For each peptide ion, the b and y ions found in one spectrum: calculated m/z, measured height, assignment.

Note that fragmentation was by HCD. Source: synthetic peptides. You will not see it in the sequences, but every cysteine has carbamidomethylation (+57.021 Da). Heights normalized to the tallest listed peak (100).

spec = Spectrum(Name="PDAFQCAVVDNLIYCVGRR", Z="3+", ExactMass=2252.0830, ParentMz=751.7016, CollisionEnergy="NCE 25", peaks=[(1103.483, 4, "b10"), (1078.522, 39, "y18++"), (1021.009, 60, "y17++"), (985.490, 51, "y16++"), (911.956, 82, "y15++"), (889.387, 4, "b8"), (847.927, 100, "y14++"), (790.319, 4, "b7"), (767.912, 50, "y13++"), (732.393, 28, "y12++"), (719.282, 7, "b6"), (682.859, 20, "y11++"), (633.325, 9, "y10++"), (575.811, 19, "y9++"), (559.251, 20, "b5"), (431.193, 30, "b4"), (405.706, 3, "y6++"), (284.124, 50, "b3"), (213.087, 41, "b2"), (175.119, 7, "y1")])

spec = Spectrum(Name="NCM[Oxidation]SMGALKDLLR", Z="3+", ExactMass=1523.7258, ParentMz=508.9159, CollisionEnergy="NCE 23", peaks=[(885.552, 2, "y8"), (881.331, 1, "b8"), (768.247, 2, "b7"), (705.849, 20, "y12++"), (697.210, 1, "b6"), (644.409, 4, "y5"), (625.833, 100, "y11++"), (562.730, 3, "b10++"), (552.316, 60, "y10++"), (516.314, 12, "y4"), (443.279, 9, "y8++"), (422.116, 4, "b3"), (414.769, 2, "y7++"), (401.287, 5, "y3"), (379.250, 5, "y6++"), (322.708, 5, "y5++"), (288.203, 2, "y2"), (275.081, 26, "b2"), (175.119, 2, "y1")])

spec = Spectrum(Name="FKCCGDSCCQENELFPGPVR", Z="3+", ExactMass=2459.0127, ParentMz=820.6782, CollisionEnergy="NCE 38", peaks=[(1157.595, 8, "y10"), (1028.552, 15, "y9"), (914.509, 10, "y8"), (785.467, 28, "y7"), (768.280, 9, "b6"), (672.383, 40, "y6"), (653.253, 3, "b5"), (596.232, 4, "b4"), (525.314, 100, "y5"), (436.201, 6, "b3"), (428.262, 23, "y4"), (371.240, 8, "y3"), (327.130, 2, "b5++"), (276.171, 8, "b2"), (263.161, 11, "y5++"), (186.124, 3, "y3++"), (175.119, 19, "y1")])

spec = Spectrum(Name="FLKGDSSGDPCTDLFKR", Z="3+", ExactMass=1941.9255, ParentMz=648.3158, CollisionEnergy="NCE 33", peaks=[(1554.685, 1, "y14"), (1382.637, 1, "y12"), (1380.574, 1, "b13"), (1295.605, 1, "y11"), (1208.573, 2, "y10"), (1164.499, 1, "b11"), (1151.551, 2, "y9"), (1036.524, 29, "y8"), (939.472, 19, "y7"), (907.416, 33, "b9"), (898.436, 1, "y16++"), (841.894, 19, "y15++"), (792.389, 3, "b8"), (779.441, 32, "y6"), (777.846, 17, "y14++"), (749.336, 3, "y13++"), (735.367, 2, "b7"), (691.822, 6, "y12++"), (690.790, 1, "b13++"), (678.393, 17, "y5"), (648.335, 19, "b6"), (604.790, 2, "y10++"), (582.753, 1, "b11++"), (576.279, 3, "y9++"), (563.366, 17, "y4"), (561.303, 5, "b5"), (518.766, 100, "y8++"), (502.738, 1, "b10++"), (470.239, 6, "y7++"), (454.211, 4, "b9++"), (450.282, 10, "y3"), (446.276, 3, "b4"), (390.224, 4, "y6++"), (389.255, 2, "b3"), (368.187, 1, "b7++"), (339.700, 2, "y5++"), (303.214, 6, "y2"), (282.187, 4, "y4++"), (261.160, 7, "b2"), (225.645, 1, "y3++"), (175.119, 14, "y1")])

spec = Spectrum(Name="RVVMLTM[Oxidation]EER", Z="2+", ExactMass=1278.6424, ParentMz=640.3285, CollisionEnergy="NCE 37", peaks=[(1024.480, 5, "y8"), (976.495, 6, "b8"), (700.417, 18, "b6"), (486.286, 10, "b4"), (433.204, 6, "y3"), (355.245, 5, "b3"), (304.162, 100, "y2"), (175.119, 72, "y1")])

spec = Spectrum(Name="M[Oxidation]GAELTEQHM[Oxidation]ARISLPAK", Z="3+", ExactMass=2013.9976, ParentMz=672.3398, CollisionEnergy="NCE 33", peaks=[(934.488, 20, "y17++"), (905.978, 13, "y16++"), (870.459, 46, "y15++"), (850.908, 11, "b15++"), (805.938, 49, "y14++"), (794.366, 7, "b14++"), (749.396, 71, "y13++"), (698.872, 22, "y12++"), (634.351, 20, "y11++"), (570.321, 12, "y10++"), (405.144, 30, "b4"), (315.203, 100, "y3"), (276.101, 96, "b3"), (218.150, 9, "y2"), (205.064, 85, "b2"), (147.113, 67, "y1")])

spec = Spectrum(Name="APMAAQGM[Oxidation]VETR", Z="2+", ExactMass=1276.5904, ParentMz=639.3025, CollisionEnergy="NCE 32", peaks=[(1206.561, 2, "y11"), (1109.508, 49, "y10"), (1002.438, 2, "b10"), (978.467, 89, "y9"), (907.430, 87, "y8"), (873.396, 3, "b9"), (836.393, 70, "y7"), (774.327, 3, "b8"), (708.334, 86, "y6"), (651.313, 9, "y5"), (627.292, 3, "b7"), (603.784, 83, "y11++"), (570.270, 14, "b6"), (555.258, 5, "y10++"), (504.278, 13, "y4"), (489.737, 3, "y9++"), (454.219, 6, "y8++"), (442.212, 28, "b5"), (418.700, 5, "y7++"), (405.209, 16, "y3"), (371.175, 86, "b4"), (300.138, 100, "b3"), (276.167, 47, "y2"), (175.119, 13, "y1"), (169.097, 81, "b2")])